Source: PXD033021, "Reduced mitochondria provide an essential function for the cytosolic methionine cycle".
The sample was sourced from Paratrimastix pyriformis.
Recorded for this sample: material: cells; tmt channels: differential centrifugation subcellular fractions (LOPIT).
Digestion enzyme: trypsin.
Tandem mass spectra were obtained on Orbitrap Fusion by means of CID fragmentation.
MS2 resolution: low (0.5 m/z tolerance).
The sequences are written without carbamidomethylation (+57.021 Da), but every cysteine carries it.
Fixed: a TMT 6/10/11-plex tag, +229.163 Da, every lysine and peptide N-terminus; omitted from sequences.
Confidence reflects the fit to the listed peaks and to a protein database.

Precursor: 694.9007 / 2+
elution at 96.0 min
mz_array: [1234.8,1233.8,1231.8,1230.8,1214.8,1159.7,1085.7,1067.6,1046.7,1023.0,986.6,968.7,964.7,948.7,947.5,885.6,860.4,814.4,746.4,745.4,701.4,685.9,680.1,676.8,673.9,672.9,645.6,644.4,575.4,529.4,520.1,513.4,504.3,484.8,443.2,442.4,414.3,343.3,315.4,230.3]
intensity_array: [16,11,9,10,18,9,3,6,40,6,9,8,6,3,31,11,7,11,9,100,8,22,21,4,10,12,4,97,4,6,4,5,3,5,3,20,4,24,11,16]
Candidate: LVSDGLATVQ[+0.9840]R (prob. 99%)
Modifications: deamidation on Q10 | Matched intensity: 76% | Backbone bonds with an ion: 10 of 10 | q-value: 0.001 | Protein's organism: Paratrimastix pyriformis | Precursor neutral mass: 1387.787 Da | Stretches of unproven order: none
Peak identities:
ion	m/z
y4	504.3
y5	575.4
y7	745.4
y8	860.4
y9	947.5
y10	1046.7
b1	343.3
b2	442.4
b3	529.4
b4	644.4
b5	701.4
b6	814.4
b7	885.6
b8	986.6
b9	1085.7
b10	1214.8
b8-H2O	968.7
b9-H2O	1067.6
a1	315.4
a2	414.3
prec-H2O^2	685.9
b2 13C	443.2
b4 13C	645.6
y7 13C	746.4